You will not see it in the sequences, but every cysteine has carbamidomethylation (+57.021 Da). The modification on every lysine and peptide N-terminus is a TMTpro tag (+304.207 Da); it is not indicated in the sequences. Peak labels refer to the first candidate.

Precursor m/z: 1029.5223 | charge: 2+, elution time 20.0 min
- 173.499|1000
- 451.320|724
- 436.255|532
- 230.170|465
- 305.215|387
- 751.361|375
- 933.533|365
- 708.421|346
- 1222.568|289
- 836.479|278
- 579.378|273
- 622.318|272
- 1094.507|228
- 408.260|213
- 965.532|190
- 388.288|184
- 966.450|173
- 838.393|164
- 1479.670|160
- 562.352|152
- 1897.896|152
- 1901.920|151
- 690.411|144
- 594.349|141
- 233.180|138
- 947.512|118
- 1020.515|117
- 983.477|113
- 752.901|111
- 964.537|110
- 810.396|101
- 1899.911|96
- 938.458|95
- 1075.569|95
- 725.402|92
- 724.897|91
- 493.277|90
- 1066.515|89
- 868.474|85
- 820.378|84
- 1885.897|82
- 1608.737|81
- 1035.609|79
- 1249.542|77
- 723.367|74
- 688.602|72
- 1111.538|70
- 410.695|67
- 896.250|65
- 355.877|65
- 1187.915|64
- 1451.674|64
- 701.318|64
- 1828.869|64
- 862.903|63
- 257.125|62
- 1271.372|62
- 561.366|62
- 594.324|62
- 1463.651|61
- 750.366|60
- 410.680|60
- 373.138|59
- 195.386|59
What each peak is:
  451.32 y1 +K
  579.38 y2 +Q
  708.42 y3 +E
  836.48 y4 +Q
  964.54 y5 +Q
  436.26 b1 +M
  493.28 b2 +G
  622.32 b3 +E
  751.36 b4 +E
  838.39 b5 +S
  966.45 b6 +Q
  1094.51 b7 +Q
  1222.57 b8 +Q
  1479.67 b10 +QE
  561.37 y2-H2O
  562.35 y2-NH3
  690.41 y3-H2O
  947.51 y5-NH3
  1075.57 y6-NH3
  820.38 b5-H2O
  408.26 a1
  594.32 a3
  723.37 a4
  810.40 a5
  938.46 a6
  1066.52 a7
  1451.67 a10
  1020.52 prec-H2O++
  257.13 int QQ
  305.22 tag ion
Sequence: MGEESQQQQEQK (confidence 99%)
Modified residues: only the fixed ones; Molecular formula: C72[13C]14H142N20[15N]4O31S; Calculated monoisotopic mass: 2057.0345 Da; Share of listed intensity explained: 56%; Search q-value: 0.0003; Protein match: Regulating synaptic membrane exocytosis protein 2 (Rims2, Q9JIS1); Precursor neutral mass: 2057.030 Da

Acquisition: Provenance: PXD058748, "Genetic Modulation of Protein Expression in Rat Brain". Material from Rattus norvegicus was analysed. The sample: material: whole brain. Digestion of the proteins employed trypsin. Instrument: Orbitrap Fusion (fragmentation by HCD).